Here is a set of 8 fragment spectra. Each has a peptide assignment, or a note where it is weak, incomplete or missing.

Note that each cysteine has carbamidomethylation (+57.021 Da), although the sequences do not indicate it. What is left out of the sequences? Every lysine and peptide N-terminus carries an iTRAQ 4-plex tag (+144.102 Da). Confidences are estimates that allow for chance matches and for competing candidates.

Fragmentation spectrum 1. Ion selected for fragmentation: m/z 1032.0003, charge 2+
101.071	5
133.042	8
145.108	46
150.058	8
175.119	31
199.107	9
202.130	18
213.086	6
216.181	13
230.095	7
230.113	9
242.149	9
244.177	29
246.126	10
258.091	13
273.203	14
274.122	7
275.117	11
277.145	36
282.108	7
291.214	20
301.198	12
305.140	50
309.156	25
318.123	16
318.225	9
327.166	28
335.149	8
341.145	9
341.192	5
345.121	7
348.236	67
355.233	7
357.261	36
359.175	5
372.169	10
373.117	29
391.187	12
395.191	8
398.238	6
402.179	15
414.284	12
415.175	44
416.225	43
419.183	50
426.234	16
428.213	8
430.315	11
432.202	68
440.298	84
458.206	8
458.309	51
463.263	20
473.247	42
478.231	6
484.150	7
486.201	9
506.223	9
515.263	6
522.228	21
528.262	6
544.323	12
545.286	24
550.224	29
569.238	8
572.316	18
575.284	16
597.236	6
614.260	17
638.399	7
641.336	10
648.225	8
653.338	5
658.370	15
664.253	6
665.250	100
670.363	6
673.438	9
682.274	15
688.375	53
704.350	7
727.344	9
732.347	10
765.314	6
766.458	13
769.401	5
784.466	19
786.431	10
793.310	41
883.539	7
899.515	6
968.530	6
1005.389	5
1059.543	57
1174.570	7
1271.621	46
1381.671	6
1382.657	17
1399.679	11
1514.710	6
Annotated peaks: 291.214 [y1 +K], 348.236 [y2 +G], 463.263 [y3 +D], 688.375 [y5 +PQ], 202.130 [b1 +G], 301.198 [b2 +V], 416.225 [b3 +D], 473.247 [b4 +G], 572.316 [b5 +V], 732.347 [b6 +C], 670.363 [y5-H2O], 273.203 [a2], 544.323 [a5], 704.350 [a6], 101.071 [imm(Q)], 133.042 [imm(C(cam))], 145.108 [tag ion]
What it could be:
* GVDGVCLNWGGDPQDGK as its M+1 isotope, very strong
Chemical formula: C82[13C]6H136N24[15N]2O29S; Share of listed intensity explained: 22%

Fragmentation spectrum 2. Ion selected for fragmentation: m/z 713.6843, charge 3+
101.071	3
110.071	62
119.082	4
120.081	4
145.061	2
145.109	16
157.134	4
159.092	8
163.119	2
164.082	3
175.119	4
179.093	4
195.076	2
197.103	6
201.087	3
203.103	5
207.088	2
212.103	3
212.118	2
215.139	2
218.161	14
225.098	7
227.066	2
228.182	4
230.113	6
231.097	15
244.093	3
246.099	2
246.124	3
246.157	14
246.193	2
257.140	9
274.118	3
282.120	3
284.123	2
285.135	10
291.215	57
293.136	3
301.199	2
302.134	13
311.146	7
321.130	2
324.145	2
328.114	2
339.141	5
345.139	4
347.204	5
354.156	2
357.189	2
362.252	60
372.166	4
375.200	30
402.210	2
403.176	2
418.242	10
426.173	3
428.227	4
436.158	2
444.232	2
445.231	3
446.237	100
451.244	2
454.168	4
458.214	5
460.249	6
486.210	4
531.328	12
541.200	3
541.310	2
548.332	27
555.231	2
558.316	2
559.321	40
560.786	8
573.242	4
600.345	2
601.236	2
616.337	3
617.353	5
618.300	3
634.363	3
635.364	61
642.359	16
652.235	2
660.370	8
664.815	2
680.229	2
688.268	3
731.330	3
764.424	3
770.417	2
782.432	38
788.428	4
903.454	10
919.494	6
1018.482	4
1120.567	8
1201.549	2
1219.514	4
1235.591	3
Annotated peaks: 291.215 [y1 +K], 362.252 [y2 +A], 548.332 [y3 +W], 635.364 [y4 +S], 782.432 [y5 +F], 919.494 [y6 +H], 460.249 [y6++], 1120.567 [y9 +GGS], 560.786 [y9++], 1235.591 [y10 +N[+0.9840]], 618.300 [y10++], 246.157 [b1 +T], 375.200 [b2 +E], 446.237 [b3 +A], 559.321 [b4 +I], 660.370 [b5 +T], 788.428 [b6 +Q], 903.454 [b7 +D], 1018.482 [b8 +N[+0.9840]], 617.353 [y4-H2O], 764.424 [y5-H2O], 451.244 [y6-H2O++], 731.330 [y12-NH3++], 357.189 [b2-H2O], 428.227 [b3-H2O], 541.310 [b4-H2O], 642.359 [b5-H2O], 770.417 [b6-H2O], 1201.549 [b11-H2O], 218.161 [a1], 347.204 [a2], 418.242 [a3], 531.328 [a4], 145.061 [internal-GS], 197.103 [internal-SH-CO], 201.087 [internal-EA], 207.088 [internal-SH-H2O], 212.103 [internal-TQ-H2O], 215.139 [internal-IT], 225.098 [internal-SH], 230.113 [internal-TQ], 244.093 [internal-QD], 246.124 [internal-SW-CO], 257.140 [internal-HF-CO], 274.118 [internal-SW], 282.120 [internal-GSH], 285.135 [internal-HF], 339.141 [internal-GGSH], 345.139 [internal-TQD], 354.156 [internal-SHF-H2O], 372.166 [internal-SHF], 101.071 [imm(Q)], 110.071 [imm(H)], 120.081 [imm(F)], 159.092 [imm(W)], 145.109 [tag ion]
What it could be:
* TEAITQDN[+0.9840]GGSHFSWAK as its M+1 isotope, strong
Chemical formula: C88[13C]6H140N24[15N]2O31; Share of listed intensity explained: 83%

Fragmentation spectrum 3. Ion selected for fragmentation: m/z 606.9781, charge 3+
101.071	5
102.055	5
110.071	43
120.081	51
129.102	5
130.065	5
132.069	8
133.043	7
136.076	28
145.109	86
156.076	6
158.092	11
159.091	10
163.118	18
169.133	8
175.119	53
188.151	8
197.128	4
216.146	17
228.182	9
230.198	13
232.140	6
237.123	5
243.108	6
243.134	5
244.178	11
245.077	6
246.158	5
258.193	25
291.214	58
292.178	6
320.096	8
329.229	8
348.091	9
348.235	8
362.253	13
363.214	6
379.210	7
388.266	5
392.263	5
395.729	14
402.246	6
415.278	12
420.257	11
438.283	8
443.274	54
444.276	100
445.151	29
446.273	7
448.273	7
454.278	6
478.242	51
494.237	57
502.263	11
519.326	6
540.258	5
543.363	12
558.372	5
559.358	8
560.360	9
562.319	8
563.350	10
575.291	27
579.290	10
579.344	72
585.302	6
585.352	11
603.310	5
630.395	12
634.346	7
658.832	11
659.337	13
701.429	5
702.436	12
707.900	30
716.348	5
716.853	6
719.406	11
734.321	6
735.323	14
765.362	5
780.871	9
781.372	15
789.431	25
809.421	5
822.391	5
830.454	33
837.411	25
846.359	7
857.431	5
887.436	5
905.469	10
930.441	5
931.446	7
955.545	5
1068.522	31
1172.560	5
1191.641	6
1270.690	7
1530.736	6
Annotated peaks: 291.214 [y1 +K], 420.257 [y2 +E], 519.326 [y3 +V], 634.346 [y4 +D], 395.729 [y5++ +R], 658.832 [y9++], 716.348 [y10++ +D], 780.871 [y11++ +E], 258.193 [b1 +L], 502.263 [b3 +ED], 603.310 [b4 +T], 402.246 [y2-H2O], 585.302 [b4-H2O], 230.198 [a1], 102.055 [imm(E)], 120.081 [imm(F)], 136.076 [imm(Y)], 145.109 [tag ion], 659.337 [y9++ M+1], 716.853 [y10++ M+1], 781.372 [y11++ M+1]
What it could be:
* LEDTYFDRDVEK as its M+1 isotope, very strong
Chemical formula: C75[13C]6H124N18[15N]2O27; Share of listed intensity explained: 26%

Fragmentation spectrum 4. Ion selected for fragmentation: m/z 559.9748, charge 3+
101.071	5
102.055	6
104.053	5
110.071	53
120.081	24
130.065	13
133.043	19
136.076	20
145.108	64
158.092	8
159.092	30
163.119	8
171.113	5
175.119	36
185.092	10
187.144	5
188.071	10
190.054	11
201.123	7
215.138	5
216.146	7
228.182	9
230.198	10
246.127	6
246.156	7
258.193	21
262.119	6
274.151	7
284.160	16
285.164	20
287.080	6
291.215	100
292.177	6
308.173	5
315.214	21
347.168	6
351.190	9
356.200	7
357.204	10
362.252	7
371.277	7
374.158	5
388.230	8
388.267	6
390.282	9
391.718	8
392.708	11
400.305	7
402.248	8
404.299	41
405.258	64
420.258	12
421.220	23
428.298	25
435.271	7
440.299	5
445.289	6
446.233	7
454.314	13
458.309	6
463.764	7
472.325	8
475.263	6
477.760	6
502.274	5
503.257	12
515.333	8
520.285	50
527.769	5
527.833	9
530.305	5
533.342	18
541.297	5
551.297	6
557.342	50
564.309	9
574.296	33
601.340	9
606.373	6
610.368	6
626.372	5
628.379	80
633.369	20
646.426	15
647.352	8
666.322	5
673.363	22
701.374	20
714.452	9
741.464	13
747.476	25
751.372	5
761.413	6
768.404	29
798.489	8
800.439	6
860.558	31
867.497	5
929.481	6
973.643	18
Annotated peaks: 291.215 [y1 +K], 405.258 [y2 +N], 520.285 [y3 +N[+0.9840]], 633.369 [y4 +L], 216.146 [b1 +A], 315.214 [b2 +V], 428.298 [b3 +L], 557.342 [b4 +E], 628.379 [b5 +A], 741.464 [b6 +L], 798.489 [b7 +G], 388.230 [y2-NH3], 502.274 [y3-H2O], 503.257 [y3-NH3], 610.368 [b5-H2O], 400.305 [a3], 102.055 [imm(E)], 133.043 [imm(C(cam))], 145.108 [tag ion]
What it could be:
* AVLEALGSCLN[+0.9840]NK, very strong
Chemical formula: C66[13C]6H124N18[15N]2O23S; Mass error: +0.9 ppm; Share of listed intensity explained: 38%

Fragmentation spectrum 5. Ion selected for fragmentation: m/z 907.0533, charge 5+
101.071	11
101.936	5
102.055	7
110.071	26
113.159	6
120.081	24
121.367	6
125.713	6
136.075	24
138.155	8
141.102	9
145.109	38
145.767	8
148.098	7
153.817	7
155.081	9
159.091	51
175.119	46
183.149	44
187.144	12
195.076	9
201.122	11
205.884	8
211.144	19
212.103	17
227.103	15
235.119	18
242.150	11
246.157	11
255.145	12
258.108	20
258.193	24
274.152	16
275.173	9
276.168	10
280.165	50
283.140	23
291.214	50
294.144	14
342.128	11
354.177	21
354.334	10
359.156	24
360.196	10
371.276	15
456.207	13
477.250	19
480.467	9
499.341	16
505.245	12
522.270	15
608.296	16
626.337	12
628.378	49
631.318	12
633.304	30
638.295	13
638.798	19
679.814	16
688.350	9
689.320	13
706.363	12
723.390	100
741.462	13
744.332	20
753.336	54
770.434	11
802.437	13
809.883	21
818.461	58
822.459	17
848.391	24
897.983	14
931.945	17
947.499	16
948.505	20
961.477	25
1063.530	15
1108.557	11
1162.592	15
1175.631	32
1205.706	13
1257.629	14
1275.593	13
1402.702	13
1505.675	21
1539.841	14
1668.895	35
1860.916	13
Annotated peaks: 175.119 [y1 +R], 626.337 [y6], 723.390 [y7 +P], 822.459 [y8 +V], 360.196 [y11+++ +GQA], 1175.631 [y12 +P], 274.152 [b1 +E], 1275.593 [b9], 638.295 [b9++], 1505.675 [b11 +TE], 753.336 [b11++], 809.883 [b12++ +I], 706.363 [y7-NH3], 679.814 [b10-H2O++], 744.332 [b11-H2O++], 246.157 [a1], 283.140 [internal-QPG], 354.177 [internal-PGQA], 359.156 [internal-TQE], 456.207 [internal-PTQE], 101.071 [imm(Q)], 102.055 [imm(E)], 110.071 [imm(H)], 120.081 [imm(F)], 159.091 [imm(W)], 145.109 [tag ion], 638.798 [b9++ M+1]
What it could be:
* ETREEEELDTEILEVFHPTQEWQTLQPGQAVPAGSHVR as its M+1 isotope, strong
Chemical formula: C195[13C]3H305N54[15N]O67; Share of listed intensity explained: 39%

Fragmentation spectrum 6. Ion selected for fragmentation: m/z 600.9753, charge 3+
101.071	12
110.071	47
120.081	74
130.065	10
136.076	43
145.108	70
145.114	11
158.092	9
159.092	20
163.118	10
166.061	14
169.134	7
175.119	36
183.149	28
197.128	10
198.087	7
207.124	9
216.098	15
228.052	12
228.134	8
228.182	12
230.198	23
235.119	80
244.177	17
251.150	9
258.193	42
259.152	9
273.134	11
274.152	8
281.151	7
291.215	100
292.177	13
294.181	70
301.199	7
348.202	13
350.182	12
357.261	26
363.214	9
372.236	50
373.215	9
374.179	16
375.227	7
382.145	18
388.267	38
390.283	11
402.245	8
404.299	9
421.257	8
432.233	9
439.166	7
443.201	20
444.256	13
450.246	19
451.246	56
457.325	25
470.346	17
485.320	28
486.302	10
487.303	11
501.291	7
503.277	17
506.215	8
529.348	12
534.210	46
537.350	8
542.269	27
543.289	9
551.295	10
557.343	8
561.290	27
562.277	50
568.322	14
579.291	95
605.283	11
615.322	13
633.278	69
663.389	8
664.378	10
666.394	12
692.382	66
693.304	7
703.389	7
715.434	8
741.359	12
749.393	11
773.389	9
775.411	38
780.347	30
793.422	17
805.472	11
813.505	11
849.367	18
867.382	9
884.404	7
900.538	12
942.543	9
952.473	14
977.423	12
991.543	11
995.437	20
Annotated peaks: 291.215 [y1 +K], 451.246 [y2 +C], 692.382 [y4 +LQ], 805.472 [y5 +L], 259.152 [b1 +N], 374.179 [b2 +D], 534.210 [b3 +C], 633.278 [b4 +V], 780.347 [b5 +F], 867.382 [b6 +S], 995.437 [b7 +Q], 561.290 [y3-H2O], 562.277 [y3-NH3], 849.367 [b6-H2O], 977.423 [b7-H2O], 506.215 [a3], 605.283 [a4], 101.071 [imm(Q)], 120.081 [imm(F)], 145.108 [tag ion]
What it could be:
* NDCVFSQLLQCK as its M+1 isotope, very strong
Chemical formula: C71[13C]6H126N20[15N]2O23S2; Share of listed intensity explained: 34%

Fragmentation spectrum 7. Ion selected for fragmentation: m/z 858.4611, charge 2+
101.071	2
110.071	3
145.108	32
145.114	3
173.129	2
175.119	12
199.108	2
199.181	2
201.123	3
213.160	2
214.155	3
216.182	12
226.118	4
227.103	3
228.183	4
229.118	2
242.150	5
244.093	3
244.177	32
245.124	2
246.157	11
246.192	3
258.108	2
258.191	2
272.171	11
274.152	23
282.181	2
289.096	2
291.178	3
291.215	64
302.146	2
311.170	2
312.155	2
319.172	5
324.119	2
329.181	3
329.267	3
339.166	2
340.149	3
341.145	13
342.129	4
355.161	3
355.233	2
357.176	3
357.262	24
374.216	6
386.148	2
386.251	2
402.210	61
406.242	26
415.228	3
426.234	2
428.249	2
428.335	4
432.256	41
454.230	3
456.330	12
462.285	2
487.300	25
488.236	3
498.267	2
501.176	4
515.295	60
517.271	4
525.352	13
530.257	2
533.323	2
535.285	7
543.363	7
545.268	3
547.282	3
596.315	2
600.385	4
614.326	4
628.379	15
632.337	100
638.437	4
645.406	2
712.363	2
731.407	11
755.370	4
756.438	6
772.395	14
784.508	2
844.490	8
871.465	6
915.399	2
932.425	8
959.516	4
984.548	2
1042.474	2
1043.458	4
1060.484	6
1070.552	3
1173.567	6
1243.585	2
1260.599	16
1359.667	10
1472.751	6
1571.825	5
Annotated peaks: 175.119 [y1 +R], 319.172 [y3 +GS], 432.256 [y4 +L], 547.282 [y5 +D], 772.395 [y7 +PQ], 932.425 [y8 +C], 1060.484 [y9 +Q], 1173.567 [y10 +L], 1260.599 [y11 +S], 1359.667 [y12 +V], 1472.751 [y13 +I], 244.177 [b1 +V], 357.262 [b2 +I], 456.330 [b3 +V], 543.363 [b4 +S], 784.508 [b6 +LQ], 245.124 [y2-NH3], 302.146 [y3-NH3], 415.228 [y4-NH3], 530.257 [y5-NH3], 755.370 [y7-NH3], 915.399 [y8-NH3], 1042.474 [y9-H2O], 1043.458 [y9-NH3], 525.352 [b4-H2O], 638.437 [b5-H2O], 216.182 [a1], 329.267 [a2], 428.335 [a3], 311.170 [internal-SLQ-H2O], 329.181 [internal-SLQ], 341.145 [internal-PQD], 357.176 [internal-QDL], 386.148 [internal-QCP], 428.249 [internal-VSLQ], 454.230 [internal-PQDL], 501.176 [internal-CPQD], 101.071 [imm(Q)], 145.108 [tag ion]
What it could be:
* VIVSLQCPQDLGSR, very strong
Chemical formula: C70[13C]3H126N21[15N]O23S; Mass error: -4.7 ppm; Share of listed intensity explained: 37%

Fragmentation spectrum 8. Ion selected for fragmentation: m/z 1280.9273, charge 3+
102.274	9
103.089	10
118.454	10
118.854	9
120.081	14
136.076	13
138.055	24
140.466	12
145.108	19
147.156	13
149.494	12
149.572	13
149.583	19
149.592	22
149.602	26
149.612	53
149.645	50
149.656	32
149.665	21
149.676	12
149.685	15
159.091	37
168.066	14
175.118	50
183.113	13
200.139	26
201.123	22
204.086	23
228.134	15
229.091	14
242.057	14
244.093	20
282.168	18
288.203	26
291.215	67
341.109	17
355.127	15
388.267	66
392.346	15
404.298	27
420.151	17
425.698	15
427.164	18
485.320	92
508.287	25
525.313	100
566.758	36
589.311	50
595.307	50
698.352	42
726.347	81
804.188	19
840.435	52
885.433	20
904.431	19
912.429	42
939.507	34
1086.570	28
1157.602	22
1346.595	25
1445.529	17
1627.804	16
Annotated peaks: 175.118 [y1 +R], 589.311 [y5], 904.431 [y7 +WE], 282.168 [b1 +H], 595.307 [b5], 726.347 [b6 +M], 912.429 [b7 +W], 566.758 [b9++ +YG], 1346.595 [b11 +VD], 525.313 [y5-CH4SO], 840.435 [y7-CH4SO], 939.507 [y8-CH4SO], 1086.570 [y9-CH4SO], 1157.602 [y10-CH4SO], 698.352 [a6], 120.081 [imm(F)], 136.076 [imm(Y)], 159.091 [imm(W)], 145.108 [tag ion]
What it could be:
* HAQGGMWYGVDINN[+0.9840]ENIADNFQAFVWEPAM[+15.9949]VR, very weak
* HAQGGMWYGVDINNEN[+0.9840]IADNFQAFVWEPAM[+15.9949]VR, very weak
* HAQGGMWYGVDIN[+0.9840]NENIADNFQAFVWEPAM[+15.9949]VR, very weak
* HAQGGMWYGVDINNENIADN[+0.9840]FQAFVWEPAM[+15.9949]VR, very weak

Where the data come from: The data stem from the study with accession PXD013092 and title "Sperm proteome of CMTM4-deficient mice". The specimen is from Mus musculus. Sample conditions: material: sperm; itraq mix: Cmtm4 knockout and wild type. Protease: trypsin. Instrument for these spectra: Q Exactive.